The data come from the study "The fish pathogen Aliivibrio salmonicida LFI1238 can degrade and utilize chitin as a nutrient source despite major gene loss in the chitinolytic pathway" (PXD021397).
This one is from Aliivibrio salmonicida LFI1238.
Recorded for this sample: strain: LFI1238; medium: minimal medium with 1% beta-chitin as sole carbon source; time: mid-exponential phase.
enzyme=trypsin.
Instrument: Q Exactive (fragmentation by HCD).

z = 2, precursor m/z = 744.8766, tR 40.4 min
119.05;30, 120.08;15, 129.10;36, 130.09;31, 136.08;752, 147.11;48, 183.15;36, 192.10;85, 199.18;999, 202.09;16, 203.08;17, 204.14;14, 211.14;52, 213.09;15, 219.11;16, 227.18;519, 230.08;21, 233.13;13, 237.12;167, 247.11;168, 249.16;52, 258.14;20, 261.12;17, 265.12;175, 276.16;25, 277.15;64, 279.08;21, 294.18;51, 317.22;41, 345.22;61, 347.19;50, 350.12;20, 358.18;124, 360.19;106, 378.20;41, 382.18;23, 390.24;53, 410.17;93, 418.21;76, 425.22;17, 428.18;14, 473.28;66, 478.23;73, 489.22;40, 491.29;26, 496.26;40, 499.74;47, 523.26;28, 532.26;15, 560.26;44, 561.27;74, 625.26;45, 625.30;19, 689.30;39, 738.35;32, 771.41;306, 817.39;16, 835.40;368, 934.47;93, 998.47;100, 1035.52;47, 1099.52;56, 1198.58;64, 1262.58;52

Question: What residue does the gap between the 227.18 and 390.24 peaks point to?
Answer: The gap amounts to 163.06; the matching residue is tyrosine (Y) at residue mass 163.06.

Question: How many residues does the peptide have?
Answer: A total of 12 residues.

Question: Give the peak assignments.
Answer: 147.11 y1, 276.16 y2, 347.19 y3, 478.23 y4, 738.35 y6, 835.40 y7, 418.21 y7++, 998.47 y8, 499.74 y8++, 1099.52 y9, 1262.58 y10, 227.18 b2, 390.24 b3, 491.29 b4, 129.10 y1-H2O, 130.09 y1-NH3, 258.14 y2-H2O, 561.27 y5-CH4SO, 771.41 y7-CH4SO, 817.39 y7-H2O, 934.47 y8-CH4SO, 1035.52 y9-CH4SO, 1198.58 y10-CH4SO, 473.28 b4-H2O, 199.18 a2, 183.15 PL-CO internal, 203.08 MA internal, 211.14 PL internal, 233.13 YP-CO internal, 237.12 YT-CO internal, 247.11 YT-H2O internal, 249.16 IY-CO internal, 261.12 YP internal, 265.12 YT internal, 277.15 IY internal, 279.08 M(+15.99)M internal, 350.12 M(+15.99)MA internal, 358.18 PLM(+15.99) internal, 360.19 IYT-H2O internal, 378.20 IYT internal, 410.17 YTY-H2O internal, 428.18 YTY internal, 489.22 PLM(+15.99)M internal, 560.26 PLM(+15.99)MA internal, 689.30 PLM(+15.99)MAE internal, 136.08 imm Y

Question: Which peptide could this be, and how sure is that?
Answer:
* LIYTYPLM(+15.99)MAEK (probable, 95%)

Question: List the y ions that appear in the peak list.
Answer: y1, y2, y3, y4, y6, y7, y8, y9 and y10.

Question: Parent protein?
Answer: Putative outer membrane protein (VSAL_I0165, B6EPC2), residues 149 to 160.

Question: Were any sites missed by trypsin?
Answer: No, none.